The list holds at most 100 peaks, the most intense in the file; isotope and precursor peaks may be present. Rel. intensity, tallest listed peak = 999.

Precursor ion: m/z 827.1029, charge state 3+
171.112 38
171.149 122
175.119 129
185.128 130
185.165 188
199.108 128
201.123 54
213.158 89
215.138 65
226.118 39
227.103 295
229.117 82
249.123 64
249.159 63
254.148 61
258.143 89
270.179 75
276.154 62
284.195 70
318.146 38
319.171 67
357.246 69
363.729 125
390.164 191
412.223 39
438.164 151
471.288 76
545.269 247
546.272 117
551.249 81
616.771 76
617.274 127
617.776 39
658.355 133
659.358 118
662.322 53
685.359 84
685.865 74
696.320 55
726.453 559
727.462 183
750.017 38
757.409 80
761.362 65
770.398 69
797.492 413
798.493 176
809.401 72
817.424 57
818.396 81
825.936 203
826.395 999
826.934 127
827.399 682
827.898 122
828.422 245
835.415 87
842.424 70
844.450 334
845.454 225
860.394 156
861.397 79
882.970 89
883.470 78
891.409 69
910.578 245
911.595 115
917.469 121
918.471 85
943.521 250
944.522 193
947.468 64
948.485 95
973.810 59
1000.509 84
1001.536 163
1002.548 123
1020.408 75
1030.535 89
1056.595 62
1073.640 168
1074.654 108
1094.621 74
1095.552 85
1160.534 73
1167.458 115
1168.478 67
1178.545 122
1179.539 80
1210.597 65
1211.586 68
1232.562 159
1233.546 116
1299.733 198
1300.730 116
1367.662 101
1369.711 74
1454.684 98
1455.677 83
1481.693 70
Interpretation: EFLDKQVC[Carbamidomethyl]GTPEYIAPEVILR isolated at M+2
How sure: 0.90
Also possible: none found
Modifications: carbamidomethylation on C8 | Chemical formula: C112H177N27O34S | Calculated mass: 2476.2672 Da | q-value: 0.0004 | Measured neutral mass: 2478.287 Da (M+2 peak) | Order taken from the database: E1-T10, P11-E12, P16-I19
Interpreted peaks: 175.119 [y1]; 726.453 [y6]; 363.729 [y6(2+)]; 797.492 [y7]; 910.578 [y8]; 1073.640 [y9]; 1299.733 [y11]; 1178.545 [b10]; 1095.552 [b19(2+)]; 1056.595 [y9-NH3]; 842.424 [b7-H2O]; 1160.534 [b10-H2O]; 249.123 [a2]; 390.164 [int PEY]; 727.462 [y6 13C]; 798.493 [y7 13C]; 1179.539 [b10 13C]; 1300.730 [y11 13C]

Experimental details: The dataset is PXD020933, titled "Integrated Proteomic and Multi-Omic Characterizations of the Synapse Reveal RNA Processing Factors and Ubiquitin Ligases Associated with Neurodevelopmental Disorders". Species in the dataset: Homo sapiens and Mus musculus. The sample: strain: hiPSC-derived induced neurons; material: induced neurons; time: 3 weeks; extract: postsynaptic density fraction. The sample was digested using trypsin. The measurements used Q Exactive as the mass spectrometer and HCD for fragmentation.